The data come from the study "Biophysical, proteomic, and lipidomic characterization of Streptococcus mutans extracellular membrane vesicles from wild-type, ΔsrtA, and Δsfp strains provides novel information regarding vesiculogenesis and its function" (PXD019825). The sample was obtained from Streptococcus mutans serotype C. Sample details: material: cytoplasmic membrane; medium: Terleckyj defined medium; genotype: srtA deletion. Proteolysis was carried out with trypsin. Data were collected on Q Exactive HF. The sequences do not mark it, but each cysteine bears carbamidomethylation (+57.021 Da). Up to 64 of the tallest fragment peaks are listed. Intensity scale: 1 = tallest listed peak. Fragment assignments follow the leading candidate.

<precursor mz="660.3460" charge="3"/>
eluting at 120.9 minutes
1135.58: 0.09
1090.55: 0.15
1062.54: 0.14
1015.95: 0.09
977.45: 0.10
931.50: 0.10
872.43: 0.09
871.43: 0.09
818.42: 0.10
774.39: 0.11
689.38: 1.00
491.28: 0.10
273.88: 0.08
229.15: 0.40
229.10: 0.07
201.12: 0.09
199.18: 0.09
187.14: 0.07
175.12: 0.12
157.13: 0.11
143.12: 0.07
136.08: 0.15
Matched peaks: {"491.28": "y5", "689.38": "y7", "818.42": "y8", "931.50": "y9", "871.43": "b9-CH4SO", "872.43": "b9-CH4SO iso1"}
Top hit: STLM(ox)NMLAGLLEPTSGSIK (prob. 35%) or STLMNM(ox)LAGLLEPTSGSIK (prob. 25%)
These differ only in where the modification sits.